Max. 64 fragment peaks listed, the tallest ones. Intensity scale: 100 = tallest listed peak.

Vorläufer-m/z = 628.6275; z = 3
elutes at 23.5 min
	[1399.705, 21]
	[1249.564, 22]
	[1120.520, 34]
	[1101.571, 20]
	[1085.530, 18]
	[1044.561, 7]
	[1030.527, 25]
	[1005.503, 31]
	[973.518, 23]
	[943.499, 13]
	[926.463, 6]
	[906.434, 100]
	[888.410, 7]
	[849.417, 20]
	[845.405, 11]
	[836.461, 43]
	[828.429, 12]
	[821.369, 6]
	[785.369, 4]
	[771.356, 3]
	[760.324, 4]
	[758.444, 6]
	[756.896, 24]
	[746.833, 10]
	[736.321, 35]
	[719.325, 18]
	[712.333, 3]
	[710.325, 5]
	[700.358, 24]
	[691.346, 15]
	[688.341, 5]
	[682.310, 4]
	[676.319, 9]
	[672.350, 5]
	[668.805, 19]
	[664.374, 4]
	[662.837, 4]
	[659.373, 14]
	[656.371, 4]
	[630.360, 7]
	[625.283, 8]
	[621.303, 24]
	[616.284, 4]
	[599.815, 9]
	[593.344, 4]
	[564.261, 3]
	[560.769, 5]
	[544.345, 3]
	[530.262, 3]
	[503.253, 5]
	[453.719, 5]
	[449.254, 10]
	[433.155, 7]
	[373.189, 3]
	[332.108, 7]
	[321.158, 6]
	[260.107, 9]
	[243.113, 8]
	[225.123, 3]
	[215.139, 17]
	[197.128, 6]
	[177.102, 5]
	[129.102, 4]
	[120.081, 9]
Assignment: EIGFTSEDVGLDGDKC[Propionamide]K, probability 0.75
Measured neutral mass: 1882.861 Da
Marked peaks: imm(F) 120.081, y1-H2O 129.102, a2 215.139, b2-H2O 225.123, y2 321.158, int. SED 332.108, int. TSED 433.155, y3 449.254, y8++ 453.719, y9++ 503.253, b5-H2O 530.262, y10++ 560.769, y11-H2O++ 616.284, y5 621.303, y11++ 625.283, y12++ 668.805, y13-H2O++ 710.325, y13++ 719.325, y6 736.321, y15++ 821.369, y7 849.417, y8-H2O 888.410, y8 906.434, y9 1005.503, y10 1120.520, y11 1249.564

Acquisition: Taxonomy: Polytomella sp. SAG 198.80. Sample conditions: strain: SAG 198.80; material: cells; medium: HAP medium with acetate (1 gC/L); time: exponential growth phase. The proteins underwent trypsin digestion. The experiment used Q Exactive HF as its mass spectrometer.